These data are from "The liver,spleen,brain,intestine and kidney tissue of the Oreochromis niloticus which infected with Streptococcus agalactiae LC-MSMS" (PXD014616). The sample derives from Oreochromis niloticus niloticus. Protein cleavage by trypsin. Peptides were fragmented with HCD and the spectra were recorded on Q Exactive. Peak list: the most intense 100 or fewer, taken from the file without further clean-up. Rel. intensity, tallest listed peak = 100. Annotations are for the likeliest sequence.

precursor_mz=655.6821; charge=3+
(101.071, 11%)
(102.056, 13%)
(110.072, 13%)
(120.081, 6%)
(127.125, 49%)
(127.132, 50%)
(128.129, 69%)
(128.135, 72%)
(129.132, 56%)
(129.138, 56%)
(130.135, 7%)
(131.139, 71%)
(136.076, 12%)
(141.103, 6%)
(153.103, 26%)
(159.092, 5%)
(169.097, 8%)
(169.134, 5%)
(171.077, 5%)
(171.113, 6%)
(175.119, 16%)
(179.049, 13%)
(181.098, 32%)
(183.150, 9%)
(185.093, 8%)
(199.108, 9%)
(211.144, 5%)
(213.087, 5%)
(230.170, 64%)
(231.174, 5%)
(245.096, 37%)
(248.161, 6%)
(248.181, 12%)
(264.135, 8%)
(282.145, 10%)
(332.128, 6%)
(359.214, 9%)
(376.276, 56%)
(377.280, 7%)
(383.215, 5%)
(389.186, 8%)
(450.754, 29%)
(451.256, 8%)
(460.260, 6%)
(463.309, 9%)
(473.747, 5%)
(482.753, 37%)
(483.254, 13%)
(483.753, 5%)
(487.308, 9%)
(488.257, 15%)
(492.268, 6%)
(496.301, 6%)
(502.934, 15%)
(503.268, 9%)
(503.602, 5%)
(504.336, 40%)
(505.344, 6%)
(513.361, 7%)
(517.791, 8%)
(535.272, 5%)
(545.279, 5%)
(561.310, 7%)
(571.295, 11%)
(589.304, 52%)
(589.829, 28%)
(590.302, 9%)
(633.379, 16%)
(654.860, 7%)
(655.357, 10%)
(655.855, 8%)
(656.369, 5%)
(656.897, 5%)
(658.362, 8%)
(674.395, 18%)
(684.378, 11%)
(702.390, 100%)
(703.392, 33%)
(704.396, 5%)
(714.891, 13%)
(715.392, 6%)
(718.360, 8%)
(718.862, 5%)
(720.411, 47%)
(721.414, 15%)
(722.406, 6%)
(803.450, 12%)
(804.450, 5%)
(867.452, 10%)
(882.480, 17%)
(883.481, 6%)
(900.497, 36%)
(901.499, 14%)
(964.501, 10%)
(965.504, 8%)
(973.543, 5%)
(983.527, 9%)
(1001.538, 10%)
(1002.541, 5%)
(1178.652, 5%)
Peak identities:
376.276 y1+
504.336 y2+
633.379 y3+
720.411 y4+
867.452 y5+
964.501 y6+
482.753 y6++
359.214 b1+
488.257 b2+
589.304 b3+
702.390 b4+
900.497 b6+
1001.538 b7+
487.308 y2-NH3+
803.450 y5-CH4SO+
450.754 y6-CH4SO++
473.747 y6-H2O++
571.295 b3-H2O+
684.378 b4-H2O+
882.480 b6-H2O+
983.527 b7-H2O+
460.260 a2+
561.310 a3+
674.395 a4+
973.543 a7+
171.113 internal-PT-CO
181.098 internal-PT-H2O
183.150 internal-LP-CO
199.108 internal-PT
211.144 internal-LP
245.096 internal-PM(ox)
332.128 internal-PM(ox)S
101.071 immonium Q
102.056 immonium E
230.170 cleaved tag
127.125 reporter ion
127.132 reporter ion
128.129 reporter ion
128.135 reporter ion
129.132 reporter ion
129.138 reporter ion
130.135 reporter ion
131.139 reporter ion
231.174 cleaved tag 13C
377.280 y1+ 13C
451.256 y6-CH4SO++ 13C
483.254 y6++ 13C
483.753 y6++ 13C2
505.344 y2+ 13C
590.302 b3+ 13C
703.392 b4+ 13C
704.396 b4+ 13C2
721.414 y4+ 13C
804.450 y5-CH4SO+ 13C
883.481 b6-H2O+ 13C
901.499 b6+ 13C
965.504 y6+ 13C
1002.541 b7+ 13C
Proposed peptide: (tmt)-EETLPTTPM(ox)SEQK(tmt) (prob. 99%)
Chemical formula: C78[13C]8H143N17[15N]2O30S | Calculated monoisotopic mass: 1964.0178 Da | Error: +3.4 ppm | Explained intensity: 79% | Cleavages seen: 11 of 12 | Precursor neutral mass: 1964.024 Da | Stretches of unproven order: P5-T6